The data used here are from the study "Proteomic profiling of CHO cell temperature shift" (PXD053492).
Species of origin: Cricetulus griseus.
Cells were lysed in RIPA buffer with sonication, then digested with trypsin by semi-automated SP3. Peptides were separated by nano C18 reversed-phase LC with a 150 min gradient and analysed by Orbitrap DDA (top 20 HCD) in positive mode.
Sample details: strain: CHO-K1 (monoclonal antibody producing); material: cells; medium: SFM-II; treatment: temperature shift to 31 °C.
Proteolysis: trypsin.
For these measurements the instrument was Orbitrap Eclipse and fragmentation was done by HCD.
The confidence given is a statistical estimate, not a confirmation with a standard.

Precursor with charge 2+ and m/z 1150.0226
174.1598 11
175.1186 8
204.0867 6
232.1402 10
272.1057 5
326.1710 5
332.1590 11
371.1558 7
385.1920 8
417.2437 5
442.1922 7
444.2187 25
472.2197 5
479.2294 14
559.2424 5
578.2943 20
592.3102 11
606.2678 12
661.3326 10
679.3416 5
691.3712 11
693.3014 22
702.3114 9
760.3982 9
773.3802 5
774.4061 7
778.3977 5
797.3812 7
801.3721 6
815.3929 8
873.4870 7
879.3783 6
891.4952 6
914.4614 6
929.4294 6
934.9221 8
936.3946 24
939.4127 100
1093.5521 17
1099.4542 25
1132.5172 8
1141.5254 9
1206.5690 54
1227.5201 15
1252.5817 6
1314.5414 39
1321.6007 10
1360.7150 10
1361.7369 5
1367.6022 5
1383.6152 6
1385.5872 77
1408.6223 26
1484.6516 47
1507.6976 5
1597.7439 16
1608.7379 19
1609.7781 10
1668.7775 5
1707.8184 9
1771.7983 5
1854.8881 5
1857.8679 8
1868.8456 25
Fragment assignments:
* 175.1186 = y_1
* 606.2678 = y_5
* 693.3014 = y_6
* 879.3783 = y_7
* 936.3946 = y_8
* 1099.4542 = y_9
* 1227.5201 = y_10
* 1314.5414 = y_11
* 1385.5872 = y_12
* 1484.6516 = y_13
* 1597.7439 = y_14
* 1668.7775 = y_15
* 1771.7983 = y_16
* 1868.8456 = y_17
* 934.9221 = y_17^2
* 702.3114 = b_7
* 815.3929 = b_8
* 914.4614 = b_9
* 326.1710 = b_3-18
* 797.3812 = b_8-18
* 1141.5254 = prec-17^2
* 272.1057 = internal PCA
* 385.1920 = internal PCAL
Peptide: LTESPCALVASQYGWSGNMER
Confidence: high, 99%
Modifications: none
Molecular formula: C98H151N27O33S2
Mass error: -4.5 ppm
Matched intensity: 43%
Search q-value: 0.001